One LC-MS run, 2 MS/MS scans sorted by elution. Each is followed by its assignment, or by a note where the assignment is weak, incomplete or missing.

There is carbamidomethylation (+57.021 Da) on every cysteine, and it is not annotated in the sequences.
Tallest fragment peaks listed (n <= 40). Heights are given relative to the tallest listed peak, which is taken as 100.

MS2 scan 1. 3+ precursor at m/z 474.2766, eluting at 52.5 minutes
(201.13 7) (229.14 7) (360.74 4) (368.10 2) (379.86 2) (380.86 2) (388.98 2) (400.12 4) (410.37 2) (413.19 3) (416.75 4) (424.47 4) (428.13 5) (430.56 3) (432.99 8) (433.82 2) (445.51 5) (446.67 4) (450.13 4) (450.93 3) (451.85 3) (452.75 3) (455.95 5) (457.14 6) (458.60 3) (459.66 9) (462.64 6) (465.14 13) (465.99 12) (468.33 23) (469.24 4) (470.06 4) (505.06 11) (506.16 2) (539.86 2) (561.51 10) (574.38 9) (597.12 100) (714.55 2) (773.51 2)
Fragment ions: {"574.38": "y5", "505.06": "y9++", "561.51": "y10++ +L", "597.12": "y11++ +A", "229.14": "b2 +DI", "413.19": "b4 +AL", "424.47": "b8++", "459.66": "b9++ +A", "201.13": "a2", "468.33": "precursor-H2O+++"}
Likeliest peptide: DIALAHILALENK 90%
Mods: none
Intensity explained: 60%

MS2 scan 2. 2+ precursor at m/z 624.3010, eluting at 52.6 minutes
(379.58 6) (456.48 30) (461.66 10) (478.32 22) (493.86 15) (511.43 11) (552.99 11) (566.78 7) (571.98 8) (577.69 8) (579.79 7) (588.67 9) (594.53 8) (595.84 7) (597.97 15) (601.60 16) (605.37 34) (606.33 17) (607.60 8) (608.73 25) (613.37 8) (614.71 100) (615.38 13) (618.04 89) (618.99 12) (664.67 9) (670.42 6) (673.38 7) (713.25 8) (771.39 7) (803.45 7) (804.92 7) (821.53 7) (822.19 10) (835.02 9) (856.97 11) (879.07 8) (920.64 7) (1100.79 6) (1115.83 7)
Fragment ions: no assignments
Likeliest peptide: not identified

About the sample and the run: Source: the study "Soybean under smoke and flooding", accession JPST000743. Experimental condition: organism: Glycine max. For digestion, trypsin was used. Measurements were performed with LTQ Orbitrap as the instrument. Fragments were measured at unit resolution, so match them within 0.5 m/z.